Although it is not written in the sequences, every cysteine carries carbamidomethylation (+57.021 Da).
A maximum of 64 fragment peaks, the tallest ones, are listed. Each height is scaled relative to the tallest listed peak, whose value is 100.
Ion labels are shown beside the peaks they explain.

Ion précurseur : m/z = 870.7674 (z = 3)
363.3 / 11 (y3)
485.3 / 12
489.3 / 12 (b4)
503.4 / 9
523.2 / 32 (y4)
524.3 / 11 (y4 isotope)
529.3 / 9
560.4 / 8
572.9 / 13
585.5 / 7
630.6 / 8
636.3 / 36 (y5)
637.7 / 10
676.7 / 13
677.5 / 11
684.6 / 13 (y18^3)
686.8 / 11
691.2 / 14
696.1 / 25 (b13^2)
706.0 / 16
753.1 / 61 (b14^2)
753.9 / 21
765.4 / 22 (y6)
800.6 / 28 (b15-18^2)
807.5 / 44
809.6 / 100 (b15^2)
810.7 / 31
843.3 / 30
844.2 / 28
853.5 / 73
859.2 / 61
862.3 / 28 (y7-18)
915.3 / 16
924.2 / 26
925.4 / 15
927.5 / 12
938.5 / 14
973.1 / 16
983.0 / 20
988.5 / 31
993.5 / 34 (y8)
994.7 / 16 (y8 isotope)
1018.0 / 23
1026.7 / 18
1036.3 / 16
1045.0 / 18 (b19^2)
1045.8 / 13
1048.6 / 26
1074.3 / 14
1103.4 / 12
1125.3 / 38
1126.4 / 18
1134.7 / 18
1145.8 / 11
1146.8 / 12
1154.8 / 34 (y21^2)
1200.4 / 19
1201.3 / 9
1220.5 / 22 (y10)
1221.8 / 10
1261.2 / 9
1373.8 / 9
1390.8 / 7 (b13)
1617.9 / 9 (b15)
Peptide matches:
* (+42.01)-LFGEAPHLPDSAINLLDELCSTR: 85%
Modifications: acetylation on the N-terminus
Calculated monoisotopic mass: 2609.2796 Da
Mass error: +0.3 ppm
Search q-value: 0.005
Precursor neutral mass: 2609.280 Da

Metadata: Origin (species): Arabidopsis thaliana. The sample was digested using trypsin. MS/MS acquired on LTQ Orbitrap Velos. The fragment scans are low resolution (about ±0.5 m/z).